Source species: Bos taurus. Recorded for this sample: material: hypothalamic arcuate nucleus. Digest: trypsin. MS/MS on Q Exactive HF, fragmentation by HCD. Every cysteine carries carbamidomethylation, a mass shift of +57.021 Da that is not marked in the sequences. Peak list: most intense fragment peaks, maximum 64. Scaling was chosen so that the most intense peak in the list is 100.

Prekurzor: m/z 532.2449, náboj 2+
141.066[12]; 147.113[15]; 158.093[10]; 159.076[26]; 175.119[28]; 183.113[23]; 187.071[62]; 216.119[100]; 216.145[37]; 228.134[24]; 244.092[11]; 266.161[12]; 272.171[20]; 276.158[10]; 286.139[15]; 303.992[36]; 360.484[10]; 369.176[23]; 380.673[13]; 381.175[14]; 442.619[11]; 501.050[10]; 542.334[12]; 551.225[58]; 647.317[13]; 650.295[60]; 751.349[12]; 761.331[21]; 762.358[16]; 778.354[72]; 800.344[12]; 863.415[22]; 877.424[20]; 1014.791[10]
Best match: GEVQVCSER
Confidence: confident
Mass error: -1.1 ppm | Bonds covered: 5 of 8 | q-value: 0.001 | Source protein: V-set immunoregulatory receptor (VSIR, F6RQ31) | Residues: 152-160 | Protein's organism: Bos taurus | Observed mass: 1062.475 Da
Assignments: 175.119 = y(1)+, 551.225 = y(4)+, 650.295 = y(5)+, 778.354 = y(6)+, 877.424 = y(7)+, 187.071 = b(2)+, 286.139 = b(3)+, 158.093 = y(1)-NH3+, 761.331 = y(6)-NH3+, 380.673 = y(6)-H2O++, 159.076 = a(2)+, 228.134 = internal VQ